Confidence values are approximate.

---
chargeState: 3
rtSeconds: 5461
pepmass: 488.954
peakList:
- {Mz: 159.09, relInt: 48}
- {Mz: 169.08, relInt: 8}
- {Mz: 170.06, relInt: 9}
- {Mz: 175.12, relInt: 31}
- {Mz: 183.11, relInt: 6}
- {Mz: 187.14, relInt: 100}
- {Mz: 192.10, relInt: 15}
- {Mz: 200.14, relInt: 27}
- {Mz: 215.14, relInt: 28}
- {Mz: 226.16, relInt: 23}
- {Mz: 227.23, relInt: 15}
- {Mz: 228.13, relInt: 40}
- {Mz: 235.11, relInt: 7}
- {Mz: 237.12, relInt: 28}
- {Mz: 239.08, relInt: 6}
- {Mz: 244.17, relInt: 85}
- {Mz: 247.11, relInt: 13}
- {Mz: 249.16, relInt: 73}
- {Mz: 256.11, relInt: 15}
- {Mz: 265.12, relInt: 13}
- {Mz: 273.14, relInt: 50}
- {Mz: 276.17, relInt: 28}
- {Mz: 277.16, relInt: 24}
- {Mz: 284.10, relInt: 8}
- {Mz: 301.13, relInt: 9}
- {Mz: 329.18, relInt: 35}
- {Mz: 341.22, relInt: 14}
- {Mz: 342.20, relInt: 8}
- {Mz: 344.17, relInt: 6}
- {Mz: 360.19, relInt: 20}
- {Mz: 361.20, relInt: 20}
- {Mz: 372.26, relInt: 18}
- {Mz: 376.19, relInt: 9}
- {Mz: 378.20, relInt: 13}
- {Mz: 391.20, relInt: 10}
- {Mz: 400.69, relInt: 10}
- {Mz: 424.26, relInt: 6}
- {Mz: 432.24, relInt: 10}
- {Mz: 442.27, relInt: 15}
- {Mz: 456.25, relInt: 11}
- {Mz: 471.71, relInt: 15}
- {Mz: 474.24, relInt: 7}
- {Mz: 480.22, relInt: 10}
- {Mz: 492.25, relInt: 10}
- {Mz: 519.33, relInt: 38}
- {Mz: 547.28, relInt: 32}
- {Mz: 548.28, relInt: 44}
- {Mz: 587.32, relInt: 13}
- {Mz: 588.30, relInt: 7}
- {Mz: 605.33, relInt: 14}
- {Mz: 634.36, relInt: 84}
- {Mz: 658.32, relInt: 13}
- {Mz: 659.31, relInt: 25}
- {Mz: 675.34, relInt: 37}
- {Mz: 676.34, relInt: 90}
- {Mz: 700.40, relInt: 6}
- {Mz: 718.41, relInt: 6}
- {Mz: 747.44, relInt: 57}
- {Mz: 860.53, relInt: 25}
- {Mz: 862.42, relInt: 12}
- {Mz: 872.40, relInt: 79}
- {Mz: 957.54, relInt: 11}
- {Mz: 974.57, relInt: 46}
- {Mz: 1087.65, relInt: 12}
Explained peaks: 244.17: y2 +PK | 372.26: y3 +K | 519.33: y4 +F | 634.36: y5 +D | 747.44: y6 +L | 860.53: y7 +L | 974.57: y8 +N | 1087.65: y9 +L | 277.16: b2 +IY | 378.20: b3 +T | 605.33: b5 +LN | 718.41: b6 +L | 226.16: y2-H2O | 957.54: y8-NH3 | 360.19: b3-H2O | 587.32: b5-H2O | 588.30: b5-NH3 | 700.40: b6-H2O | 249.16: a2 | 329.18: int TLN | 341.22: int LNL | 342.20: int LLD | 376.19: int LDF | 391.20: int DFK | 442.27: int TLNL | 456.25: int NLLD | 492.25: int YTLN
Peptide: IYTLNLLDFKPK 99%
PTMs: none | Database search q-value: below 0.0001

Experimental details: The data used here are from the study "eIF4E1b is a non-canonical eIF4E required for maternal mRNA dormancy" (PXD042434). Species sampled: Danio rerio. Protein digestion was performed with trypsin. For these spectra the fragmentation method was HCD.